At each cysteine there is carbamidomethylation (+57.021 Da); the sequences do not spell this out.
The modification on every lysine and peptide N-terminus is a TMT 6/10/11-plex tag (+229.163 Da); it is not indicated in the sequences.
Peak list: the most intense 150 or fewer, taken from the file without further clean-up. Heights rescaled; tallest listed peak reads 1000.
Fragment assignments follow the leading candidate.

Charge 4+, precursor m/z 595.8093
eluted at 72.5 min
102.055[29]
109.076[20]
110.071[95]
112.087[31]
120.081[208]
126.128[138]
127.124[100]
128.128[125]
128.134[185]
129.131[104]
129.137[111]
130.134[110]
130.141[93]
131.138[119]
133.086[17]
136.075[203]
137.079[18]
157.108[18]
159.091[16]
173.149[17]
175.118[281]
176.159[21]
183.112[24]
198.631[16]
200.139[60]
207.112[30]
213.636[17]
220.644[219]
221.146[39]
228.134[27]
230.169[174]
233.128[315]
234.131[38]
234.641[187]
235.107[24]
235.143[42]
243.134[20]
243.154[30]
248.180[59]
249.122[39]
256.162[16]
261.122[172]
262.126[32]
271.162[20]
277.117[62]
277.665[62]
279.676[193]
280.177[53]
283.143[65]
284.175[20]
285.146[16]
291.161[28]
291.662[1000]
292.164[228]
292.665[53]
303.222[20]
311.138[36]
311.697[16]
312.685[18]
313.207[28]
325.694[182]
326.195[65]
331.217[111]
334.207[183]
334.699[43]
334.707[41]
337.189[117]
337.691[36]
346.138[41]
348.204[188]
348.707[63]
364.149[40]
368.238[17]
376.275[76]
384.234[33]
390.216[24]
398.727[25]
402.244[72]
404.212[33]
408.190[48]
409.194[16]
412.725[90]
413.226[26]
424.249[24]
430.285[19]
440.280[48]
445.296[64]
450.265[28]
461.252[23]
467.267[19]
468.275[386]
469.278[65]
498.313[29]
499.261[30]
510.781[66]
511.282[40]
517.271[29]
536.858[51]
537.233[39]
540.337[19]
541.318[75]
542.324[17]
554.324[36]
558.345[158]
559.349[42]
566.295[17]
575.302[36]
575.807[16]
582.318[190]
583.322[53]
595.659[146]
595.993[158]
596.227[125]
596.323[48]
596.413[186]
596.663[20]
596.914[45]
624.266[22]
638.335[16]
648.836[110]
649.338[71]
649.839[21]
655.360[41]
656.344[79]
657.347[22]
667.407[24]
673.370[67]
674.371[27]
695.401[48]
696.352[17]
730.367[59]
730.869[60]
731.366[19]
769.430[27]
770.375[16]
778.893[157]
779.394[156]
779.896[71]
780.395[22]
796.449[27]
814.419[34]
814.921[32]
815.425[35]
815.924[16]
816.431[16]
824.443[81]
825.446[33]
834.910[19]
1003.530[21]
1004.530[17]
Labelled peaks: y_1 +R 175.118 | y_4 +NLR 558.345 | y_4^2 279.676 | y_5 +N[+0.9840] 673.370 | y_5^2 337.189 | y_7^2 +FI 467.267 | y_8^2 +S 510.781 | y_9^2 +E 575.302 | y_10^2 +F 648.836 | y_11^2 +Y 730.367 | y_12^2 +P 778.893 | b_1 +T 331.217 | b_2 +H 468.275 | b_2^2 234.641 | b_3 +N 582.318 | b_3^2 291.662 | b_4 +L 695.401 | b_4^2 348.204 | b_5 +E 824.443 | b_5^2 412.725 | b_6^2 +P 461.252 | y_1-H2O 157.108 | y_2-H2O 313.207 | y_4-H2O 540.337 | y_4-NH3 541.318 | y_4-NH3^2 271.162 | y_5-NH3 656.344 | y_6-NH3 769.430 | y_8-NH3 1003.530 | y_9-H2O^2 566.295 | y_12-NH3^2 770.375 | b_2-H2O 450.265 | b_5-NH3^2 404.212 | a_1 303.222 | a_2 440.280 | a_3 554.324 | a_4 667.407 | a_5 796.449 | int NL-CO 200.139 | int SF-CO 207.112 | int NL 228.134 | int PY-CO 233.128 | int SF 235.107 | int LE 243.134 | int FE-CO 249.122 | int PY 261.122 | int FE 277.117 | int YF-CO 283.143 | int YF 311.138 | int FES-H2O 346.138 | int FES 364.149 | int NLR 384.234 | int PYF 408.190 | int N[+0.9840]NLR 499.261 | int EPYF 537.233 | int PYFES 624.266 | imm E 102.055 | imm H 110.071 | imm R-NH3 112.087 | imm F 120.081 | imm Y 136.075 | tag ion 230.169 | reporter 126.128 | reporter 127.124 | reporter 128.128 | reporter 128.134 | reporter 129.131 | reporter 129.137 | reporter 130.134 | reporter 130.141 | reporter 131.138 | imm Y M+1 137.079 | int PY-CO M+1 234.131 | b_2^2 M+1 235.143 | int PY M+1 262.126 | y_4^2 M+1 280.177 | b_3^2 M+1 292.164 | b_3^2 M+2 292.665 | y_5^2 M+1 337.691 | b_4^2 M+1 348.707 | int PYF M+1 409.194 | b_5^2 M+1 413.226 | b_2 M+1 469.278 | y_8^2 M+1 511.282 | y_4-NH3 M+1 542.324 | y_4 M+1 559.349 | y_9^2 M+1 575.807 | b_3 M+1 583.322 | y_10^2 M+1 649.338 | y_10^2 M+2 649.839 | y_5-NH3 M+1 657.347 | y_5 M+1 674.371 | y_11^2 M+1 730.869 | y_11^2 M+2 731.366 | y_12^2 M+1 779.394 | y_12^2 M+2 779.896 | y_12^2 M+3 780.395 | b_5 M+1 825.446 | y_8-NH3 M+1 1004.530
First choice: THNLEPYFESFIN[+0.9840]NLRR 0.98
Mods: deamidation on N13
Formula: C105[13C]4H163N28[15N]O31
Theoretical neutral mass: 2379.2174 Da
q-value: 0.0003
Protein: Keratin, type II cytoskeletal 1 (KRT1, P04264)
Protein positions: 224-240
Taxon: Homo sapiens
Residues the ladder does not order: F11-I12, N14-R16

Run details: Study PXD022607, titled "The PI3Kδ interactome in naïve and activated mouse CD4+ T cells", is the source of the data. Origin (species): Mus musculus. Streptavidin pull-down of p110δ-AviTag or control from lysates; in-gel trypsin digestion; TMT10plex labelling; high-pH reversed-phase fractionation; nLC-MS/MS on Q Exactive Plus with HCD. Experimental condition: material: CD4+ T cell blasts; extract: streptavidin affinity purification; mixed: p110δ-AviTag vs control pull-down, unstimulated vs TCR-stimulated. Cleavage enzyme: trypsin. Setup: Q Exactive Plus, HCD.